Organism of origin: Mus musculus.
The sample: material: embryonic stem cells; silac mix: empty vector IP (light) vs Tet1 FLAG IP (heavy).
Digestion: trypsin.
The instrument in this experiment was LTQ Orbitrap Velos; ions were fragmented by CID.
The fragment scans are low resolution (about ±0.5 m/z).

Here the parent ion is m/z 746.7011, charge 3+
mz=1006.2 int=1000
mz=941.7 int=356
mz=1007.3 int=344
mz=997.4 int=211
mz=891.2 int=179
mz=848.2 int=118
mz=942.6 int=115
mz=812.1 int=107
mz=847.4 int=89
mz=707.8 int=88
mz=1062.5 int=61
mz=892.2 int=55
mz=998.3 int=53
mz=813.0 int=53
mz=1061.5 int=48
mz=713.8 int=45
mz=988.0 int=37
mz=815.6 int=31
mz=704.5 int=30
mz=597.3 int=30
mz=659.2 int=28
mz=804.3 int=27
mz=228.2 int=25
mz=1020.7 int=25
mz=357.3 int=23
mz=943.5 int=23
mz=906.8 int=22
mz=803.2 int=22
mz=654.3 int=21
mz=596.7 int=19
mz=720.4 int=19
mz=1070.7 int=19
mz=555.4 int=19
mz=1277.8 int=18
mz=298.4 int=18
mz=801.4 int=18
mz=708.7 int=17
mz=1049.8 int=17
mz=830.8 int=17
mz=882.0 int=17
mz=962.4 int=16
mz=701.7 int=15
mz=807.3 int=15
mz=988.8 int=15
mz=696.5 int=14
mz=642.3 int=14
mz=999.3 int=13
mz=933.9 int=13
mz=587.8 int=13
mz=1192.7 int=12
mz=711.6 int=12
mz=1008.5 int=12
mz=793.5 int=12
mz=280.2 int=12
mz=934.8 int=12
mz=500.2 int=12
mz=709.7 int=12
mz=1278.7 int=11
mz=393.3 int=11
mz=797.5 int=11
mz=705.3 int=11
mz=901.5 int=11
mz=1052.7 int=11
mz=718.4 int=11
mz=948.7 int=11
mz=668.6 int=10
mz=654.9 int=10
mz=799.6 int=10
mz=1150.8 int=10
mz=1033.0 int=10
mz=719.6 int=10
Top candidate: VQETSAESVDATSHQLQELR[Label:13C(6)15N(4)]
Estimated confidence: near certain
Molecular formula: C85[13C]6H150N24[15N]4O37; Calculated mass: 2237.0799 Da; Intensity explained: 56%; Backbone bonds with an ion: 8 of 19; Precursor neutral mass: 2237.081 Da; Order taken from the database: V1-Q2, E7-V9, D10-T12, S13-Q17, E18-R20
Explained peaks:
| m/z | ion |
|---|---|
| 228.2 | b2 |
| 357.3 | b3 |
| 654.3 | y11 2+ |
| 707.8 | y19-H2O 3+ |
| 812.1 | y14 2+ |
| 847.4 | y15 2+ |
| 891.2 | y16 2+ |
| 906.8 | b17 2+ |
| 941.7 | y17 2+ |
| 997.4 | y18-H2O 2+ or y18-NH3 2+ |
| 1006.2 | y18 2+ |
| 1020.7 | y8 |